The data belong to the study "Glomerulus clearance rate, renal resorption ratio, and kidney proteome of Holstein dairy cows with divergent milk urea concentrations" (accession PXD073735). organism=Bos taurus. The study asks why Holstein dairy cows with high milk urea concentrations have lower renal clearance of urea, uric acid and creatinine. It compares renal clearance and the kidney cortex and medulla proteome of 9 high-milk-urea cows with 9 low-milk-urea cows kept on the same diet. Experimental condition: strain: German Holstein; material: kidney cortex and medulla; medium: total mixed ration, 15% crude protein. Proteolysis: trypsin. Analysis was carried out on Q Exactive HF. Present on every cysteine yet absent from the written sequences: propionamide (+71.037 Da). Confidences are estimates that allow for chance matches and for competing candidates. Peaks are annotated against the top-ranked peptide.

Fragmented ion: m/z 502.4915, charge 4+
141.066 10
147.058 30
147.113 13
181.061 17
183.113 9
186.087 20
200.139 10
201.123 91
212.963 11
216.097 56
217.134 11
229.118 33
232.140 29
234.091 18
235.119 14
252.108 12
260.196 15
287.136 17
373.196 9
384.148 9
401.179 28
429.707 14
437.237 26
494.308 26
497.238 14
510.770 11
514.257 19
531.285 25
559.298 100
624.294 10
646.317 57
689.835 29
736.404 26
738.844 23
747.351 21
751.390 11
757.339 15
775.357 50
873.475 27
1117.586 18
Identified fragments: 147.113 -> y1; 260.196 -> y2; 494.308 -> y4; 736.404 -> y6; 873.475 -> y7; 437.237 -> y7 2+; 510.770 -> y8 2+; 1117.586 -> y9; 559.298 -> y9 2+; 373.196 -> y9 3+; 646.317 -> y10 2+; 689.835 -> y11 2+; 747.351 -> y12 2+; 216.097 -> b2; 287.136 -> b3; 401.179 -> b4; 514.257 -> b5; 757.339 -> b13 2+; 738.844 -> y12-NH3 2+; 384.148 -> b4-NH3; 497.238 -> b5-NH3; 186.087 -> int. AN; 201.123 -> int. LD-CO; 229.118 -> int. LD; 235.119 -> int. PH; 252.108 -> int. HN
Sequence: SQANLDSCPFHNQPHLK 0.99
PTMs: only the fixed ones | Share of listed intensity explained: 74% | Cleavages seen: 13 of 16 | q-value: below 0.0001 | Protein: Cystatin-C (CST3, P01035) | Location: 105-121 | Order not shown by the fragments: S1-Q2, N12-Q13, P14-H15